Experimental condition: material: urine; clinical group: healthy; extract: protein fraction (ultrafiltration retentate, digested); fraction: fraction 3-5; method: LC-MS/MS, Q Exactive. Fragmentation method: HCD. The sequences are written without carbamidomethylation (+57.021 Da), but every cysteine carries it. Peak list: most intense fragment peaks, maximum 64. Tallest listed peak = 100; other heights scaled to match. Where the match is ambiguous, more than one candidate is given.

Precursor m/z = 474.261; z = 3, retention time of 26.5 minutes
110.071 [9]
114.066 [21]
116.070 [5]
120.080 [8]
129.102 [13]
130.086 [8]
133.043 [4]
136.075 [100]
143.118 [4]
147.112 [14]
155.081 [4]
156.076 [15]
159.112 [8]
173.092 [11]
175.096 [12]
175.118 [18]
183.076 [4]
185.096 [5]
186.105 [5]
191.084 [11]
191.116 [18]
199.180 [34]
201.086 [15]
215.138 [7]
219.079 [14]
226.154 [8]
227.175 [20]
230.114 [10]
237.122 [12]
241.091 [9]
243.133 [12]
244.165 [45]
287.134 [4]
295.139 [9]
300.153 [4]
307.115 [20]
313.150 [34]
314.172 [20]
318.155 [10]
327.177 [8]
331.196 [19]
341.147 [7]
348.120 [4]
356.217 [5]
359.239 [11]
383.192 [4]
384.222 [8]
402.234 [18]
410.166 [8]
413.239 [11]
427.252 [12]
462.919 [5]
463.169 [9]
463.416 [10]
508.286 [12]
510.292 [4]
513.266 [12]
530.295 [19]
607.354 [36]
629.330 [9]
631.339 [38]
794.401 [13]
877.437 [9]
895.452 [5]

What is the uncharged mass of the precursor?
Neutral mass: 1419.761 Da; formula: (m/z − 1.00728) × 3.

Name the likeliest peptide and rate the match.
1. ILEAVTYTQASPK, 0.99

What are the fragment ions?
129.102  y1-H2O
130.086  y1-NH3
136.075  immonium Y
147.112  y1
173.092  int(EA-CO)
183.076  int(EA-H2O)
199.180  a2
201.086  int(EA)
215.138  int(LE-CO)
226.154  y2-H2O
227.175  b2
230.114  int(TQ)
243.133  int(LE)
244.165  y2
287.134  int(QAS)
300.153  int(EAV)
314.172  y3-NH3
331.196  y3
356.217  b3
384.222  y4-H2O
402.234  y4
413.239  int(LEAV)
427.252  b4
513.266  y5-NH3
530.295  y5
631.339  y6
794.401  y7
877.437  y8-H2O
895.452  y8

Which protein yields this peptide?
Collagen alpha-1(XV) chain (COL15A1, P39059), residues 258 to 270.